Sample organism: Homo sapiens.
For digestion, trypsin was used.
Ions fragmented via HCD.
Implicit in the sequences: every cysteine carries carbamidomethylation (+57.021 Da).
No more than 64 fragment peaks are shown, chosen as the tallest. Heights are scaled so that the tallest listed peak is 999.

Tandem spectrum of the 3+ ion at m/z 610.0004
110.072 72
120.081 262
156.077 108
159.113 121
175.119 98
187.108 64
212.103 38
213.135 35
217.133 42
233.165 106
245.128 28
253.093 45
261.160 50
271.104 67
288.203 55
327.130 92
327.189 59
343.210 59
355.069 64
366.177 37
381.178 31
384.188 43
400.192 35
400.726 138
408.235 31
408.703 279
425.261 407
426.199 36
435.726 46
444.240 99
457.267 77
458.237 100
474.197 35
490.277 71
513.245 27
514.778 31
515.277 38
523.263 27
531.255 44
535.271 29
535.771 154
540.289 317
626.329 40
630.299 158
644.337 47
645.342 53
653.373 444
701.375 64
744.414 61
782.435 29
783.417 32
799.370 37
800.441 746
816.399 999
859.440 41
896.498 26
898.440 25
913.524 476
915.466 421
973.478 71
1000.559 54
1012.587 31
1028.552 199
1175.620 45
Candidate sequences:
- SVRFPNDVLFLDHIR	firm, 99%
PTMs: none
Chemical formula: C84H130N24O22
Error: +0.1 ppm
Intensity explained: 85%
Cleavages seen: 12 of 14
Protein's organism: Homo sapiens
Assignments: 110.072 = imm(H), 120.081 = imm(F), 159.113 = a2, 175.119 = y1, 187.108 = b2, 212.103 = int PN, 213.135 = y3++, 217.133 = int FP-CO, 233.165 = int LF-CO, 245.128 = int FP, 253.093 = int DH, 261.160 = int LF, 288.203 = y2, 327.130 = int PND, 327.189 = y5++, 343.210 = b3, 366.177 = int LDH, 400.192 = b7-NH3++, 400.726 = y6++, 408.235 = y3-NH3, 408.703 = b7++, 425.261 = y3, 426.199 = int PNDV, 457.267 = y7++, 458.237 = b8++, 474.197 = int FPND, 490.277 = b4, 513.245 = int FLDH, 514.778 = b9++, 515.277 = b9++ 13C, 523.263 = y4-NH3, 540.289 = y4, 653.373 = y5, 701.375 = b6, 782.435 = y6-H2O, 783.417 = y6-NH3, 799.370 = b7-NH3, 800.441 = y6, 816.399 = b7, 896.498 = y7-NH3, 898.440 = b8-NH3, 913.524 = y7, 915.466 = b8, 1000.559 = a9, 1012.587 = y8, 1028.552 = b9, 1175.620 = b10